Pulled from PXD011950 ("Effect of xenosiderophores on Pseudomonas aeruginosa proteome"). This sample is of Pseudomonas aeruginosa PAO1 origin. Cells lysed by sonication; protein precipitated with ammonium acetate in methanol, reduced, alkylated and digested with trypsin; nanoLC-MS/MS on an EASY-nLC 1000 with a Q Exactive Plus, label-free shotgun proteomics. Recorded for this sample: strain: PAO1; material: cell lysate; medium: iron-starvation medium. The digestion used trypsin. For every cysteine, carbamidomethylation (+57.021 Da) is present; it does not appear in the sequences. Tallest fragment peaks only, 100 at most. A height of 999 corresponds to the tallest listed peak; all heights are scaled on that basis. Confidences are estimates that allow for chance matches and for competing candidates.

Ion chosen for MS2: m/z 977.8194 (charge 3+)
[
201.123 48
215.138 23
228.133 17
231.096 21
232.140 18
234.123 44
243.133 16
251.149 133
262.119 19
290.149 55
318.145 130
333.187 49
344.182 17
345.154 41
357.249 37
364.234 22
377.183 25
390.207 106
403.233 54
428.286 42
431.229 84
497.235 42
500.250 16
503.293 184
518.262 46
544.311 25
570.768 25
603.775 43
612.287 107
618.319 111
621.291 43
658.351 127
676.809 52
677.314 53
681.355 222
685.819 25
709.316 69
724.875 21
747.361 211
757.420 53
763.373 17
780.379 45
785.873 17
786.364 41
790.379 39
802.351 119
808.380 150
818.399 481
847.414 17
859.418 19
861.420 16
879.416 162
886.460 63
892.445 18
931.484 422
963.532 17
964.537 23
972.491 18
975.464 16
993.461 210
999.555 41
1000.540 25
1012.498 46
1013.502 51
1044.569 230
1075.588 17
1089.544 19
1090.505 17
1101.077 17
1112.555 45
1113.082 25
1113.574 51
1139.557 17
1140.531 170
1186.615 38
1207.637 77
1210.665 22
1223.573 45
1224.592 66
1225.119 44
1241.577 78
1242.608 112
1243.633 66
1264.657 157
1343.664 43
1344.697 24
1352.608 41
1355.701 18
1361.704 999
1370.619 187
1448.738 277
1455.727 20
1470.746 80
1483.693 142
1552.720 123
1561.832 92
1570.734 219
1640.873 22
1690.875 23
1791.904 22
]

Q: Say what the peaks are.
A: 333.187 [y3 +GTR], 390.207 [y4 +G], 503.293 [y5 +I], 618.319 [y6 +D], 747.361 [y7 +E], 818.399 [y8 +A], 931.484 [y9 +L], 1044.569 [y10 +L], 1207.637 [y11 +Y], 1264.657 [y12 +G], 1361.704 [y13 +P], 681.355 [y13(2+)], 1448.738 [y14 +S], 724.875 [y14(2+)], 1561.832 [y15 +L], 1690.875 [y16 +E], 1791.904 [y17 +T], 251.149 [b2 +LH], 364.234 [b3 +L], 709.316 [b6 +DDD], 808.380 [b7 +V], 879.416 [b8 +A], 993.461 [b9 +N], 497.235 [b9(2+)], 1140.531 [b10 +F], 570.768 [b10(2+)], 1241.577 [b11 +T], 621.291 [b11(2+)], 1370.619 [b12 +E], 685.819 [b12(2+)], 1483.693 [b13 +L], 1570.734 [b14 +S], 785.873 [b14(2+)], 790.379 [b7-18], 1223.573 [b11-18], 612.287 [b11-18(2+)], 1352.608 [b12-18], 676.809 [b12-18(2+)], 1552.720 [b14-18], 201.123 [int LS], 215.138 [int EL-28], 228.133 [int IGG], 231.096 [int TE], 234.123 [int NF-28], 243.133 [int EL], 262.119 [int NF], 318.145 [int PGY], 344.182 [int TEL], 431.229 [int PGYL], 544.311 [int PGYLL], 677.314 [b12-18(2+)+i]

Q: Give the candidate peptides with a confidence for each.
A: LHLDDDVANFTELSPGYLLAEDIGGTR (prob. 99%)